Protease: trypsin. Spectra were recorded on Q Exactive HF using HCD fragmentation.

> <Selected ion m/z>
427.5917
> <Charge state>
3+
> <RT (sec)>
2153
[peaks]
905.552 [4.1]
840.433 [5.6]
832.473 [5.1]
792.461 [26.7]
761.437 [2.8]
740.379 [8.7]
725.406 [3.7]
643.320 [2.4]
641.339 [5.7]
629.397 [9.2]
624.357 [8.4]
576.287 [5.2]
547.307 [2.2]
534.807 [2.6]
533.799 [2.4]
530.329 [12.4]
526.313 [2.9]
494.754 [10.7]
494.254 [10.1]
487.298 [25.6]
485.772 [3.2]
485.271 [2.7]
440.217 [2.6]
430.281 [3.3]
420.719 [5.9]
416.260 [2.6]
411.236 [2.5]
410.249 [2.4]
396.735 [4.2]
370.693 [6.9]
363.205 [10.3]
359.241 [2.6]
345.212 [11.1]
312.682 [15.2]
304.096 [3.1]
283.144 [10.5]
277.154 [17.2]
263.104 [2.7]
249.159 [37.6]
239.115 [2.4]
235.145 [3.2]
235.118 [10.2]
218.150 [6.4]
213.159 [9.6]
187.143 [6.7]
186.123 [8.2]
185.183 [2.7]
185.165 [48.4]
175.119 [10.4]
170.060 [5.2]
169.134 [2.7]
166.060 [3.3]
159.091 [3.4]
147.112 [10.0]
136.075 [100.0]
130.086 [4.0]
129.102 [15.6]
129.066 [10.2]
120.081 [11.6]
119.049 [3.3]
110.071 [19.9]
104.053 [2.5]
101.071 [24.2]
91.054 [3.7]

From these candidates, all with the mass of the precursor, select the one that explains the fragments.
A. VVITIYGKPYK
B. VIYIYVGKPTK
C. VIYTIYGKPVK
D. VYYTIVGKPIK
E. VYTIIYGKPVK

Answer: B
Matches (b and y ions) = 2 for A, 9 for B, 4 for C, 1 for D and 1 for E.

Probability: 0.99
Fragment assignments:
- y1-H2O+, 129.102
- y1-NH3+, 130.086
- imm(Y), 136.075
- y1+, 147.112
- a2+, 185.165
- b2+, 213.159
- y3+, 345.212
- y7++, 396.735
- internal YIY, 440.217
- y5+, 530.329
- y9++, 534.807
- y6+, 629.397
- y7+, 792.461
- y8+, 905.552